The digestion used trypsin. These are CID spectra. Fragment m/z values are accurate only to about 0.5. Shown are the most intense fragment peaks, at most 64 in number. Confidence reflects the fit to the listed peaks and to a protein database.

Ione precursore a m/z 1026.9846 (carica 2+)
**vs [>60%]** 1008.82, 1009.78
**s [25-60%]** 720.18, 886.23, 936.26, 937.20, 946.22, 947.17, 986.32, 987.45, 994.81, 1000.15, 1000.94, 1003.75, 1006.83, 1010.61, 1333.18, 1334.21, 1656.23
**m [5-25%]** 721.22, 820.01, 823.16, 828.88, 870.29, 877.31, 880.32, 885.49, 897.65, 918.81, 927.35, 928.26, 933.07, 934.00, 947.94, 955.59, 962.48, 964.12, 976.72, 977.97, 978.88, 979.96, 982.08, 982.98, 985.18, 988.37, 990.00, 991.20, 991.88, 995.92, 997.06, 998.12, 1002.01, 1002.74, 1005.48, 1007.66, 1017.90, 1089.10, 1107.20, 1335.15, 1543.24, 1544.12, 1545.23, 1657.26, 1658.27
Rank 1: IYESHVGM(ox)SSPEPIINTY
Estimated probability: 45%
Measured neutral mass: 2051.955 Da
Peak identities: y6+ = 720.18 | y6+ M+1 = 721.22 | b8+ = 933.07 | b17++ = 936.26 | y8+ = 946.22 | parent-H2O++ = 1017.90 | b10+ = 1107.20 | b12+ = 1333.18 | b12+ M+1 = 1334.21